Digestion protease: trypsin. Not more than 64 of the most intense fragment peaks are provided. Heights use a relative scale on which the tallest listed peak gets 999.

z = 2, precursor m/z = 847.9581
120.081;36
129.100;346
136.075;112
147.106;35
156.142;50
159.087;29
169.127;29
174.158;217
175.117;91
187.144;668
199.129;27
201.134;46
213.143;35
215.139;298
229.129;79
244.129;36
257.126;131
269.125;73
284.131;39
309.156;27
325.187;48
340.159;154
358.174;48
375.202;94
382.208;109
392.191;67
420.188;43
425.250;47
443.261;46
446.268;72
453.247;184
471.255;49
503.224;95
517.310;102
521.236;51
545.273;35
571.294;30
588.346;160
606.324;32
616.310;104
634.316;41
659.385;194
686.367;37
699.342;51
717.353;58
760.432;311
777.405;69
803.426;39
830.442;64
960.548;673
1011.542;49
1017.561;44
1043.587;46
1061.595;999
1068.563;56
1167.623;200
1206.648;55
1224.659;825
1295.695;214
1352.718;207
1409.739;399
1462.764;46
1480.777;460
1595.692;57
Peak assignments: y1+ = 175.117; y4+ = 446.268; y5+ = 517.310; y6+ = 588.346; y7+ = 659.385; y8+ = 760.432; y10+ = 960.548; y11+ = 1061.595; y12+ = 1224.659; y13+ = 1295.695; y14+ = 1352.718; y15+ = 1409.739; y16+ = 1480.777; b2+ = 215.139; b6+ = 471.255; b7+ = 634.316; y11-H2O+ = 1043.587; y12-H2O+ = 1206.648; y16-H2O+ = 1462.764; b4-H2O+ = 325.187; b5-H2O+ = 382.208; b6-H2O+ = 453.247; b7-H2O+ = 616.310; b8-H2O+ = 717.353; b9-H2O+ = 830.442; a2+ = 187.144; a6+ = 443.261; a7+ = 606.324; int. TAA = 244.129; int. AGGA = 257.126; Y immonium = 136.075
Proposed peptide: TIAGGAYTLSTAAAATVR (0.99)
PTMs: none | Theoretical neutral mass: 1693.8999 Da | Error: +1.0 ppm | Bonds covered: 13 of 17 | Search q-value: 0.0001 | Precursor neutral mass: 1693.902 Da | Order not shown by the fragments: T1-I2, L9-S10, A15-V17